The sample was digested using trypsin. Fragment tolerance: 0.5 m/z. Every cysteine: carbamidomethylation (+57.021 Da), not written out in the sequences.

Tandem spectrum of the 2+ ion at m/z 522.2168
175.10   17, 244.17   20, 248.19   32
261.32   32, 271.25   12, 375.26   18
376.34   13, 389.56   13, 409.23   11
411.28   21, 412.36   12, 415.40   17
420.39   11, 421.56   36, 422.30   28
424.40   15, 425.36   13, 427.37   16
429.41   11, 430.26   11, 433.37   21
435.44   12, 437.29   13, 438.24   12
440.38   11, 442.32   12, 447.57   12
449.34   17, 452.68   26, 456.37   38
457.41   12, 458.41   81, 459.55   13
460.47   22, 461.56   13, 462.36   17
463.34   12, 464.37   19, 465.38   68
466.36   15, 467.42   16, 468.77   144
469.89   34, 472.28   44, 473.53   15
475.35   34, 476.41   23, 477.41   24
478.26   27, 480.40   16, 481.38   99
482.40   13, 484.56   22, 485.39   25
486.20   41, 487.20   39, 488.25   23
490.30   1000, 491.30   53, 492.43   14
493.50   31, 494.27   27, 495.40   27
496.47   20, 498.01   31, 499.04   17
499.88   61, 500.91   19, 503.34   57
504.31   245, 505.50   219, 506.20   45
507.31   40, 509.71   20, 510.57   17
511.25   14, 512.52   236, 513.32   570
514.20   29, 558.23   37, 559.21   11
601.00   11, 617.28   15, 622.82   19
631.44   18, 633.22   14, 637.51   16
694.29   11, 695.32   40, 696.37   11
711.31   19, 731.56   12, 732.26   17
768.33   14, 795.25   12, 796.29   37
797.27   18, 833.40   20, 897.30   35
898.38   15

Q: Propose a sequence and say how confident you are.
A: GGSM[+15.9949]HM[+15.9949]YTK 0.99

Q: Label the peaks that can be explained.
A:
mz,ion
513.32,precursor-H2O++
486.20,b5
695.32,y5
796.29,b7
558.23,y4
897.30,b8
248.19,y2
411.28,y3
797.27,b7 M+1
898.38,b8 M+1
559.21,y4 M+1
696.37,y5 M+1

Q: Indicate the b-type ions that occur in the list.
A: b5, b7 and b8.

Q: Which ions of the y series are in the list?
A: y2, y3, y4 and y5.

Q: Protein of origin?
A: pyruvate dehydrogenase (acetyl-transferring) (CGI_10004181, K1QI11), residues 208 to 216; it is shared, with other genes numbering 5.

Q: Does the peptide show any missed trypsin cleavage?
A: The peptide contains none.